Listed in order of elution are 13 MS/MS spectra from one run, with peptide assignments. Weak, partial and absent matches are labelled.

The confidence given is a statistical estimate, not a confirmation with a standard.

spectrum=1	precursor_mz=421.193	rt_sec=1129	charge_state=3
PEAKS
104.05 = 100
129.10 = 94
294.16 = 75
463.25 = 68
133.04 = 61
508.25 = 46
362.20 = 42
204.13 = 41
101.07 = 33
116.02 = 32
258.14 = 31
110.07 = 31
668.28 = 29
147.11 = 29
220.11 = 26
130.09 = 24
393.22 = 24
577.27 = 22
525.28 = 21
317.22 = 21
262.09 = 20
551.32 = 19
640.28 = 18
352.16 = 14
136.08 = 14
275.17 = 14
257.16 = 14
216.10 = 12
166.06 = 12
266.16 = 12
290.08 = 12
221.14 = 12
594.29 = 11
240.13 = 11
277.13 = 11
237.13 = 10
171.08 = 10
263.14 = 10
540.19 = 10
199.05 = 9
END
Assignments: 101.07 imm Q; 104.05 imm M; 110.07 imm H; 129.10 a1; 130.09 y1-NH3; 133.04 imm C(cam); 147.11 y1; 216.10 int. SQ; 237.13 int. HV; 257.16 y2-H2O; 258.14 y2-NH3; 266.16 a2; 275.17 y2; 294.16 b2; 352.16 int. HVD; 362.20 y3; 393.22 b3; 463.25 y4; 508.25 b4; 594.29 y5; 640.28 a5; 668.28 b5
Candidate: (cam)-VHVDC(cam)MTSQK
ID confidence: low
Alternatives: VH(cam)VDC(cam)MTSQK, very low
The site of the modification is ambiguous.

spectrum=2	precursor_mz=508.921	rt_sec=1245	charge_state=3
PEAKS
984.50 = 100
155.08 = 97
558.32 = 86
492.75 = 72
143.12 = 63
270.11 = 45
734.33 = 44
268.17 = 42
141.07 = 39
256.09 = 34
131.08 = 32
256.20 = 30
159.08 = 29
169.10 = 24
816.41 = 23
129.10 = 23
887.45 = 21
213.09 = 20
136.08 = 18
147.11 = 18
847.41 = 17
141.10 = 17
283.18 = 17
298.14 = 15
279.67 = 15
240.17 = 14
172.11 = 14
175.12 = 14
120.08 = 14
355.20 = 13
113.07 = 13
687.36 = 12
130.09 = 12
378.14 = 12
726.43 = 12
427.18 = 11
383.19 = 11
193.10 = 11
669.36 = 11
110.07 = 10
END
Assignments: 129.10 y1-H2O; 130.09 y1-NH3; 131.08 a2; 141.07 b2-H2O; 141.10 int. PA-CO; 147.11 y1; 155.08 int. PG; 159.08 b2; 169.10 int. PA; 213.09 int. DP; 256.09 b3-H2O; 268.17 int. PGL; 270.11 int. DPG; 279.67 y4^2; 283.18 int. PK(cam); 298.14 int. PAE; 383.19 int. DPGL; 427.18 int. PAEE; 492.75 y8^2; 558.32 y4; 669.36 y5-H2O; 687.36 y5; 816.41 y6; 887.45 y7; 984.50 y8
Candidate: ASDPGLPAEEPK(cam)EK
ID confidence: low
Alternatives: ASDPGLPAEEPKE(cam)K, very low
The site of the modification is ambiguous.

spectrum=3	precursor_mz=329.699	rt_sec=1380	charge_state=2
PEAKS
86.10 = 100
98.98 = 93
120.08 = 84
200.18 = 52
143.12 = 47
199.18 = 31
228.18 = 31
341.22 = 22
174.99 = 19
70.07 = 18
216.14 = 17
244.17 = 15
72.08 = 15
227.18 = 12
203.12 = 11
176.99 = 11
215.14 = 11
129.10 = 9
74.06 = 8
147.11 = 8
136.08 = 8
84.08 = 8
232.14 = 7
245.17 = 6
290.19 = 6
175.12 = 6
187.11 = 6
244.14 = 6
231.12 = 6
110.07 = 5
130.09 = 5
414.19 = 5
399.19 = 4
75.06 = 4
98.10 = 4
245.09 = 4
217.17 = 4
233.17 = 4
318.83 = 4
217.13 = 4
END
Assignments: no assignments
Candidate: no reliable match

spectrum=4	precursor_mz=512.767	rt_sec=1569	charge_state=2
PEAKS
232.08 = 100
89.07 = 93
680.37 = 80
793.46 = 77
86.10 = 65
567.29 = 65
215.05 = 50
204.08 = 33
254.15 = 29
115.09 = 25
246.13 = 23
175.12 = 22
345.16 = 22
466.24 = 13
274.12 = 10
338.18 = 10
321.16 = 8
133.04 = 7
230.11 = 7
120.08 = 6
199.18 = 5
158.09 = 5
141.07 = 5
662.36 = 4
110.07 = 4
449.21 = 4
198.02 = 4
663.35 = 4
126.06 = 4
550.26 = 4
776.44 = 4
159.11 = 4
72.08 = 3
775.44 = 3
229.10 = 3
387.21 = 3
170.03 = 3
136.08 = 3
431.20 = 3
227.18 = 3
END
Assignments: 86.10 imm L/I; 133.04 imm C(cam); 136.08 imm Y; 158.09 y1-NH3; 175.12 y1; 199.18 int. LL-CO; 204.08 a2; 227.18 int. LL; 230.11 int. TQ; 232.08 b2; 246.13 int. C(cam)L-CO; 274.12 int. C(cam)L; 321.16 y2-NH3; 338.18 y2; 345.16 b3; 387.21 int. C(cam)LL; 449.21 y3-NH3; 466.24 y3; 550.26 y4-NH3; 567.29 y4; 662.36 y5-H2O; 663.35 y5-NH3; 680.37 y5; 775.44 y6-H2O; 776.44 y6-NH3; 793.46 y6
Candidate: AC(cam)LLTQYR
ID confidence: very high
Cleavages seen: 6 of 7
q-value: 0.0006
Taxon: Homo sapiens
Order taken from the database: A1-C2

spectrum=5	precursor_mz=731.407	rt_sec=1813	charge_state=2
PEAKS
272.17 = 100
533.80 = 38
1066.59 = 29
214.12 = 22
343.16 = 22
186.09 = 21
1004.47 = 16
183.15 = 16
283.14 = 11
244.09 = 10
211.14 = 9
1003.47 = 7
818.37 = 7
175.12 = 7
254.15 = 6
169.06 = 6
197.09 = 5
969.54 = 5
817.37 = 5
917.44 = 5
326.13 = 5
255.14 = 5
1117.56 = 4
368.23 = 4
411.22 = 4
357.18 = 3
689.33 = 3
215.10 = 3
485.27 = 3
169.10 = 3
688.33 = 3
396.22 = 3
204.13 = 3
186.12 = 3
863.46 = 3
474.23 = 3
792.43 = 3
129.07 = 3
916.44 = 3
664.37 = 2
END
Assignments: 169.06 b2-NH3; 186.09 b2; 186.12 y1-H2O; 204.13 y1; 255.14 a3; 283.14 b3; 368.23 a4; 396.22 b4; 485.27 y8^2; 533.80 y9^2; 664.37 int. PPDLLQ; 688.33 b7-NH3; 969.54 y8; 1066.59 y9
Candidate: GQPLPPDLLQQAK(cam)
ID confidence: low

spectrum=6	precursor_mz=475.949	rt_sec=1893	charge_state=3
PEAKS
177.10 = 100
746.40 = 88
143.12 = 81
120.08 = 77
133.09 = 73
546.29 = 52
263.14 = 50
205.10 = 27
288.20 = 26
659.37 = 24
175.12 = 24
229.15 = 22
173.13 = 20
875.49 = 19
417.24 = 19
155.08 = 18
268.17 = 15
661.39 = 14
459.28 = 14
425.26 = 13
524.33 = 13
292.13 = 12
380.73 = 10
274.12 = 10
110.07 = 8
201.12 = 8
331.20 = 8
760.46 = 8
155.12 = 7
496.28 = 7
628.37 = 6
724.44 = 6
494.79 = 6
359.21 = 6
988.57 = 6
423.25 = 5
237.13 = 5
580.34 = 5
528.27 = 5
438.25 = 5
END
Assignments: no assignments
Candidate: not identified

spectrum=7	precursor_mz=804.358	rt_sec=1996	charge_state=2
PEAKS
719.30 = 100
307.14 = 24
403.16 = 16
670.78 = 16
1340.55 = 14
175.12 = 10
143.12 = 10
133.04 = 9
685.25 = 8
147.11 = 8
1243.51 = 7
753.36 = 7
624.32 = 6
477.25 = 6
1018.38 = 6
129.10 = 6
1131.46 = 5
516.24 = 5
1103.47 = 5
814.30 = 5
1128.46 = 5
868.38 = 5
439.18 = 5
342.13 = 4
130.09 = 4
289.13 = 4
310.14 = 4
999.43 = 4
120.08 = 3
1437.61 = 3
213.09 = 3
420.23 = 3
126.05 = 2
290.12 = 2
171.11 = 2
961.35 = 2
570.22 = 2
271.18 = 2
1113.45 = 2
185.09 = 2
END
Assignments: 120.08 imm F; 129.10 y1-H2O; 130.09 y1-NH3; 133.04 imm C(cam); 143.12 a2; 147.11 y1; 171.11 b2; 185.09 int. PD-CO; 213.09 int. PD; 289.13 y2-H2O; 290.12 y2-NH3; 307.14 y2; 310.14 int. PPD; 342.13 int. PDE; 420.23 y3; 439.18 int. PPDE; 477.25 y4; 570.22 int. PPDEM; 624.32 y5; 670.78 y11^2; 685.25 int. PPDEMD; 719.30 y12^2; 753.36 y6; 868.38 y7; 999.43 y8; 1103.47 a10; 1113.45 b10-H2O; 1128.46 y9; 1131.46 b10; 1243.51 y10; 1340.55 y11; 1437.61 y12
Candidate: GIPPDEMDEFGLC(cam)K
ID confidence: very high
Cleavages seen: 12 of 13
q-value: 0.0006
Taxon: Homo sapiens
Order taken from the database: G1-I2

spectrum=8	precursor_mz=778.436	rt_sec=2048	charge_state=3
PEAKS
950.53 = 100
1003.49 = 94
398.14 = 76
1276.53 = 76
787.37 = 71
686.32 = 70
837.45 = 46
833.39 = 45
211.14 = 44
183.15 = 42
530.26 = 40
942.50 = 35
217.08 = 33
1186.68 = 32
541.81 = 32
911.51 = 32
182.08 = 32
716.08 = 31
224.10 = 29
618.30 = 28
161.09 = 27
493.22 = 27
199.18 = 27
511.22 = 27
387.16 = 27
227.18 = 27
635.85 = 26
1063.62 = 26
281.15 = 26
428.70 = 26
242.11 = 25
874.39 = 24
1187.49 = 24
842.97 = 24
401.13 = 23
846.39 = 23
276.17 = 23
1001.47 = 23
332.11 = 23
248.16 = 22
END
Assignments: 161.09 a2; 248.16 y2; 635.85 b12^2; 837.45 y7; 842.97 y15^2; 911.51 y16^2; 950.53 y8; 1063.62 y9
Candidate: TSPLLHSLVGQHILSVQQFTK
ID confidence: high
Cleavages seen: 6 of 20
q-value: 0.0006
Taxon: Homo sapiens
Order taken from the database: T1-L5, S7-H12, S15-F19, T20-K21

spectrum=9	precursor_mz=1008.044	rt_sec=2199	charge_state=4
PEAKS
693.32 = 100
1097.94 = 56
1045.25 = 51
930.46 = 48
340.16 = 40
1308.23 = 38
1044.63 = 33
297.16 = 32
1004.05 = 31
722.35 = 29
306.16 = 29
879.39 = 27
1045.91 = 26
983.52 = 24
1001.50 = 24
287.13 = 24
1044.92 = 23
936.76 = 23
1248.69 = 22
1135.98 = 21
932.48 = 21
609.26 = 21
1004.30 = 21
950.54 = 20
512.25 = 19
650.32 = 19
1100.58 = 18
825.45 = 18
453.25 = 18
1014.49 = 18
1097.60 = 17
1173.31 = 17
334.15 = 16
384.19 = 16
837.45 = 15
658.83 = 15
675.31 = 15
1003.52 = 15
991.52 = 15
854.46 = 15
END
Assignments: 287.13 b3; 340.16 int. PQN; 384.19 b4; 453.25 int. PQNL; 512.25 b5; 609.26 b6-NH3; 722.35 b7-NH3; 837.45 y7; 950.54 y8; 1044.92 y28^3; 1045.25 y28^3+i; 1097.60 y30^3; 1097.94 y30^3+i; 1173.31 y32^3; 1308.23 y23^2
Candidate: QASPQNLGTPGLLHPQTSPLLHSLVGQH(cam)ILSVQQFTK
ID confidence: very low
Alternatives: QASPQNLGTPGLLHPQTSPLLH(cam)SLVGQHILSVQQFTK, very low
The site of the modification is ambiguous.

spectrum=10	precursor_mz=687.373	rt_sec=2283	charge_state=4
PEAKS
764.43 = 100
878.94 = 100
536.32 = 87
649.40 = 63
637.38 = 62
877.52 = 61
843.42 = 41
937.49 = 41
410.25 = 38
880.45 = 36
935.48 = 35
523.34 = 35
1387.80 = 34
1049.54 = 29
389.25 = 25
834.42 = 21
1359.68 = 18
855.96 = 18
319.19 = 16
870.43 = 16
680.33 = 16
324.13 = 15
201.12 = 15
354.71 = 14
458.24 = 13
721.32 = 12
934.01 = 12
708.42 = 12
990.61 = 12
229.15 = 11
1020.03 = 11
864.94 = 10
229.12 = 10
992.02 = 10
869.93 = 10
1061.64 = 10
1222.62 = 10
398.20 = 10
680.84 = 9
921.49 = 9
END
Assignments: 201.12 int. LD-CO; 229.12 int. LD; 319.19 b5^2; 324.13 int. GEH; 354.71 b6^2; 389.25 y3; 398.20 int. PTQA; 410.25 b3; 523.34 b4; 536.32 y4; 637.38 b5; 649.40 y5; 708.42 b6; 764.43 y6; 834.42 b16-H2O^2; 843.42 b16^2; 855.96 y15^2; 869.93 b17-H2O^2; 870.43 b17-NH3^2; 877.52 y7; 878.94 b17^2; 934.01 y17^2; 935.48 b18^2; 937.49 b9; 992.02 b19^2; 1020.03 y19^2; 1049.54 b20^2; 1061.64 y9; 1222.62 b12; 1359.68 b13; 1387.80 y12
Candidate: (cam)-RPVINAGDGVGEHPTQALLDIFTIR
ID confidence: low

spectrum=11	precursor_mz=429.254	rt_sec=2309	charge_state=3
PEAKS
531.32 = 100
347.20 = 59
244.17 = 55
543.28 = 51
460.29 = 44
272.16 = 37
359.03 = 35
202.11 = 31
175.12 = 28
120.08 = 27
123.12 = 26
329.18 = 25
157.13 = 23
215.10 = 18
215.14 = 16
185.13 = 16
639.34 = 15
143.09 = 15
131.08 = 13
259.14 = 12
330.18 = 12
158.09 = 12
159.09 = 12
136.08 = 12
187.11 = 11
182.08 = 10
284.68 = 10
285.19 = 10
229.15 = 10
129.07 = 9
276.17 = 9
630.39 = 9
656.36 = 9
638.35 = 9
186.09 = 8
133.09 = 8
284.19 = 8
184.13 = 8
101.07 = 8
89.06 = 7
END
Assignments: 131.08 a1; 157.13 int. AL-CO; 158.09 y1-NH3; 175.12 y1; 185.13 int. AL; 187.11 int. VD-CO; 215.10 int. VD; 244.17 a2; 259.14 y2-NH3; 272.16 b2; 276.17 y2; 329.18 b3; 330.18 y3-NH3; 347.20 y3; 460.29 y4; 531.32 y5; 543.28 b5; 630.39 y6; 638.35 b6-H2O; 656.36 b6
Candidate: (cam)-TLGVDLVALATR
ID confidence: low
Alternatives: TLGVD(cam)LVALATR, very low
The site of the modification is ambiguous.

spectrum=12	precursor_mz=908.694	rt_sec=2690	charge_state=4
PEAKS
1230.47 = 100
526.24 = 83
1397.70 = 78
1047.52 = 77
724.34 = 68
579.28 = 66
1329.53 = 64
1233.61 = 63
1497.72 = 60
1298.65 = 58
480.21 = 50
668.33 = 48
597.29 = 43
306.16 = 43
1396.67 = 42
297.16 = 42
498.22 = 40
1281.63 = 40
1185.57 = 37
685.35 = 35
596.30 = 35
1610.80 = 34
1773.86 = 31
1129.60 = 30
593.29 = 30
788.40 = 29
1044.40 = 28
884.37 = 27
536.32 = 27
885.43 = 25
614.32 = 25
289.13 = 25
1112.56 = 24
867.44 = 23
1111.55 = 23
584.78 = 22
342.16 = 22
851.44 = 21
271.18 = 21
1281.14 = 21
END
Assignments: 297.16 y7^3; 498.22 b4-NH3; 536.32 y4; 596.30 b5-H2O; 597.29 b5-NH3; 614.32 b5; 668.33 b6-NH3; 685.35 b6; 788.40 y6; 885.43 b8; 1047.52 y9; 1233.61 y10; 1281.14 y21^2; 1396.67 y11; 1497.72 y12; 1610.80 y13; 1773.86 y14
Candidate: QID(cam)TVAAEWPAQTNYLYLTYWGTTHDLTFR
ID confidence: very low
Alternatives: (cam)-QIDTVAAEWPAQTNYLYLTYWGTTHDLTFR, very low
The site of the modification is ambiguous.

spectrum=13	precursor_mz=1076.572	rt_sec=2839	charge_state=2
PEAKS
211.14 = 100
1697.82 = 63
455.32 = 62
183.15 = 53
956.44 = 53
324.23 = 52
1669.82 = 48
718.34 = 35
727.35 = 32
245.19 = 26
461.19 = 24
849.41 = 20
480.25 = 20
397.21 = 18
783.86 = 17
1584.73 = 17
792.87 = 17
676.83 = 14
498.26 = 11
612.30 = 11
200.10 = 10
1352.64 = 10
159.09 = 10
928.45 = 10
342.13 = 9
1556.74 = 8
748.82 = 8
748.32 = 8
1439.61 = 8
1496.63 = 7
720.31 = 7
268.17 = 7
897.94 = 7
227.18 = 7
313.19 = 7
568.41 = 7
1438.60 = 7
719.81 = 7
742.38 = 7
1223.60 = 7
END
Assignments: 183.15 int. LP-CO; 211.14 int. LP; 227.18 y2-H2O; 245.19 y2; 268.17 int. PGL; 324.23 int. LPL; 397.21 int. PGLE; 455.32 y4; 461.19 b4; 498.26 int. PGLET; 568.41 y5; 612.30 b12^2; 676.83 b13^2; 718.34 b14-H2O^2; 727.35 b14^2; 783.86 b15-H2O^2; 792.87 b15^2; 849.41 b16^2; 897.94 b17^2; 928.45 a9; 956.44 b9; 1223.60 b12; 1352.64 b13; 1556.74 a15; 1584.73 b15; 1669.82 a16; 1697.82 b16
Candidate: C(cam)GSRPPPGFPGLETMLPLLL
ID confidence: high
Cleavages seen: 9 of 19
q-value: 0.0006
Taxon: Homo sapiens
Order taken from the database: C1-R4, P5-F9, P10-L12

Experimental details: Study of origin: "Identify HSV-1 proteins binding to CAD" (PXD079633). Sample: Homo sapiens. Sample conditions: strain: HEK293T; material: cell lysate; genotype: overexpression of Flag-tagged CAD; treatment: HSV-1 infection. The digesting enzyme was trypsin. Instrument used: Q Exactive. Fragmentation used: HCD.